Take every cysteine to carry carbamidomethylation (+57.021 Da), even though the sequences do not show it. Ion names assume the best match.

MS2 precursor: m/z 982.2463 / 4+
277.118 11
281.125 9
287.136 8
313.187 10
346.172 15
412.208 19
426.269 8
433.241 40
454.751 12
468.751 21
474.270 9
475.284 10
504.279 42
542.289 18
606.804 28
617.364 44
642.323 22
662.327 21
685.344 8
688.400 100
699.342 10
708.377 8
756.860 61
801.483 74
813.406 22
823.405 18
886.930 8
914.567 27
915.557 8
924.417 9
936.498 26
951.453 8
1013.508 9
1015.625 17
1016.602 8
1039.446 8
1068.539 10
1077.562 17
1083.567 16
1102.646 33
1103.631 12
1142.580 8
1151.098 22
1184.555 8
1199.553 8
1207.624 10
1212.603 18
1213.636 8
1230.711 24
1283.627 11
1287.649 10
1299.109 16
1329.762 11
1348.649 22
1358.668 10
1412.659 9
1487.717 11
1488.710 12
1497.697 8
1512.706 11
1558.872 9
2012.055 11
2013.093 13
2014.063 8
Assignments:
int(FE) 277.118
int(ASQ) 287.136
b3 346.172
b7(2+) 412.208
y4 433.241
b8(2+) 468.751
b4 474.270
y5 504.279
b9(2+) 542.289
b10(2+) 606.804
y6 617.364
b11(2+) 642.323
y7 688.400
b12(2+) 699.342
b6 708.377
b13(2+) 756.860
y8 801.483
b14(2+) 813.406
b7 823.405
b15(2+) 886.930
y9 914.567
b8 936.498
b16(2+) 951.453
y10 1015.625
y20-18(2+) 1068.539
y20(2+) 1077.562
b9 1083.567
y11 1102.646
y21-17(2+) 1142.580
y21(2+) 1151.098
b20(2+) 1184.555
y22(2+) 1207.624
b10 1212.603
y12 1230.711
b11 1283.627
b22(2+) 1299.109
y13 1329.762
b23(2+) 1348.649
b24(2+) 1412.659
b26-18(2+) 1497.697
b13 1512.706
y15 1558.872
Peptide: [Delta:H(2)C(2)]-YGVKPHDIFEANDLFENTNHTQVQSTLIALASQAK
Certainty: 70%
Observed mass: 3924.956 Da

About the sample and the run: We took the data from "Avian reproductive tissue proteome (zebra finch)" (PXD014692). Source species: Taeniopygia guttata. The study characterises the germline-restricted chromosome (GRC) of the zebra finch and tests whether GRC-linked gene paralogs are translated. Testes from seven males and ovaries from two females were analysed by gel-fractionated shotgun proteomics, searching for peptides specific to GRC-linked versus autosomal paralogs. Conditions of this sample: run type: fraction series; extract: RIPA buffer protein extract, SDS-PAGE in-gel tryptic digest. Proteolytic enzyme: trypsin. Spectra from Q Exactive, fragmentation method HCD.